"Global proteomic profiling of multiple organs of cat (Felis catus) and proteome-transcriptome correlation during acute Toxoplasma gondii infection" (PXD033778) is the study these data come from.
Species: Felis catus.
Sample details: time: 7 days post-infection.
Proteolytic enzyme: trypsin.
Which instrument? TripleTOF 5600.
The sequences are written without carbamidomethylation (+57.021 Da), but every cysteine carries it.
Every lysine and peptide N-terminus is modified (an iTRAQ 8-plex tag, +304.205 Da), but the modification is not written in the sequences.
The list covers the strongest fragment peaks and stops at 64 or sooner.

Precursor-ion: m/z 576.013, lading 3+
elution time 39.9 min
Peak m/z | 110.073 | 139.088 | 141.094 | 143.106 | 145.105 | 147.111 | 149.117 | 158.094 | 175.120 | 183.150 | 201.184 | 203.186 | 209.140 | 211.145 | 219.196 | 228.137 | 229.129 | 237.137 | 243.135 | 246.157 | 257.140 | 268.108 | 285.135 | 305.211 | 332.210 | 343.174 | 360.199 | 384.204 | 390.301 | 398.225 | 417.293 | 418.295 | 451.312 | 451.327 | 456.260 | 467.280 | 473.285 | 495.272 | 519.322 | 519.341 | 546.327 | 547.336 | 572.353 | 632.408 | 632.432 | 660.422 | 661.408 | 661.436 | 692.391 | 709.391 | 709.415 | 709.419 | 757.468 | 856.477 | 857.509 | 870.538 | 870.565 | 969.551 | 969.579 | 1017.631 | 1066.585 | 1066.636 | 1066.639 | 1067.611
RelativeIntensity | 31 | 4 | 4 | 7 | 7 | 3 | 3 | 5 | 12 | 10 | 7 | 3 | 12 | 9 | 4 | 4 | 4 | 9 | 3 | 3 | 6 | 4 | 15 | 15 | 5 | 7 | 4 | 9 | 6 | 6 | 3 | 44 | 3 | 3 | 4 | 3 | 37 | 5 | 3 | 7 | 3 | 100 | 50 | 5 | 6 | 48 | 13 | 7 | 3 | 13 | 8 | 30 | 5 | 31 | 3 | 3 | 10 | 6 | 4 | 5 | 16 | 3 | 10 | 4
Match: IEIPLFHVLNAR [99%]
Modifications: only the fixed ones
Molecular formula: C74[13C]7H132N21[15N]O19
Calculated monoisotopic mass: 1725.0244 Da
Bond coverage: 11 of 11
Neutral mass: 1725.017 Da
Peak identities: 110.073 = imm(H), 158.094 = y1-NH3, 175.120 = y1, 183.150 = int. IP-CO, 209.140 = int. HV-CO, 211.145 = int. IP, 228.137 = int. LN, 229.129 = y2-NH3, 237.137 = int. HV, 243.135 = int. EI, 246.157 = y2, 257.140 = int. FH-CO, 285.135 = int. FH, 305.211 = whole tag, 343.174 = y3-NH3, 360.199 = y3, 384.204 = int. FHV, 390.301 = a1, 418.295 = b1, 456.260 = y4-NH3, 473.285 = y4, 495.272 = int. PLFH, 519.341 = a2, 547.336 = b2, 572.353 = y5, 632.432 = a3, 660.422 = b3, 692.391 = y6-NH3, 709.415 = y6, 757.468 = b4, 856.477 = y7, 870.565 = b5, 969.551 = y8, 1017.631 = b6, 1066.636 = y9